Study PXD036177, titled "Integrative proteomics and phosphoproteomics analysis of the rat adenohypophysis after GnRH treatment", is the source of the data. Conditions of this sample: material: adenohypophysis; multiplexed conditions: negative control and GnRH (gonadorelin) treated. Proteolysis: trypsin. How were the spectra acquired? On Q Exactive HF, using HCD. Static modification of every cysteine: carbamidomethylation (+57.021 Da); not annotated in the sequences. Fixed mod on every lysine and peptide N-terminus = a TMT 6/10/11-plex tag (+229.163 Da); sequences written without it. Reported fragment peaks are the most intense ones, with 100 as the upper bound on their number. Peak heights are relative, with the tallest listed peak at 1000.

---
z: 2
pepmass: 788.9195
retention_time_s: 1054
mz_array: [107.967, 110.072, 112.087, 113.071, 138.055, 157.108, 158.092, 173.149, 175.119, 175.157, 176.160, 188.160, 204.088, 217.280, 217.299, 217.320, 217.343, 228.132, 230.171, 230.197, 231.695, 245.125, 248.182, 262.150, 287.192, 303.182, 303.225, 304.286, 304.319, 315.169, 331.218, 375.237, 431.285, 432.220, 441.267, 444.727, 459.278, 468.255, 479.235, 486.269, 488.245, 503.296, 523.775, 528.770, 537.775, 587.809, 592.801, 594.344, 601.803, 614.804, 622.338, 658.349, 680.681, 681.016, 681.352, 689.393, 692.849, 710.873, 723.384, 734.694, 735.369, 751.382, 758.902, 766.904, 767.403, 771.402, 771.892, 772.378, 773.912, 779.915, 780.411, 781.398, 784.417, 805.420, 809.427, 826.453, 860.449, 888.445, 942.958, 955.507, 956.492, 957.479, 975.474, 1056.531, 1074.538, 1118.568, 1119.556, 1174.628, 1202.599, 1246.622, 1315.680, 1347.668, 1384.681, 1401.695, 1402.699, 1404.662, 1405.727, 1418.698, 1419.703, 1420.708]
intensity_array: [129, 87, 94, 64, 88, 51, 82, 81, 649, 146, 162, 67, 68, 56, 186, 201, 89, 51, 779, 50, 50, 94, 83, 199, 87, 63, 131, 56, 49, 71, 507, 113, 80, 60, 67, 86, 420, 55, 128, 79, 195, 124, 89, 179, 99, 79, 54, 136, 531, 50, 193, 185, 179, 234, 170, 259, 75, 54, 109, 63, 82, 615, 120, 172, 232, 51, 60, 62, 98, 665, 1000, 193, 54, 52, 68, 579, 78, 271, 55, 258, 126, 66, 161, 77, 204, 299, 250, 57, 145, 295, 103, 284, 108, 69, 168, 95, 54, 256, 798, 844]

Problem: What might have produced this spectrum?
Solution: TQYEHSVQISR
Conf.: almost certain
Next best: none in contention

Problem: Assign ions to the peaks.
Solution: 175.119 -> y1, 262.150 -> y2, 375.237 -> y3, 503.296 -> y4, 689.393 -> y6, 826.453 -> y7, 955.507 -> y8, 1118.568 -> y9, 1246.622 -> y10, 331.218 -> b1, 459.278 -> b2, 622.338 -> b3, 751.382 -> b4, 888.445 -> b5, 444.727 -> b5^2, 975.474 -> b6, 488.245 -> b6^2, 1074.538 -> b7, 537.775 -> b7^2, 1202.599 -> b8, 601.803 -> b8^2, 1315.680 -> b9, 658.349 -> b9^2, 1402.699 -> b10, 157.108 -> y1-H2O, 158.092 -> y1-NH3, 245.125 -> y2-NH3, 486.269 -> y4-NH3, 809.427 -> y7-NH3, 614.804 -> y10-H2O^2, 441.267 -> b2-H2O, 957.479 -> b6-H2O, 479.235 -> b6-H2O^2, 1056.531 -> b7-H2O, 528.770 -> b7-H2O^2, 592.801 -> b8-H2O^2, 1384.681 -> b10-H2O, 692.849 -> b10-H2O^2, 303.225 -> a1, 431.285 -> a2, 594.344 -> a3, 723.384 -> a4, 860.449 -> a5, 779.915 -> p-H2O^2, 780.411 -> p-NH3^2, 228.132 -> int(VQ), 315.169 -> int(SVQ), 110.072 -> immonium H, 112.087 -> immonium R-NH3, 230.171 -> intact tag

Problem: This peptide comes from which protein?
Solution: SEC14-like protein 3 (Sec14l3, Q9Z1J8), residues 276 to 286 (other genes whose proteins hold it: 1).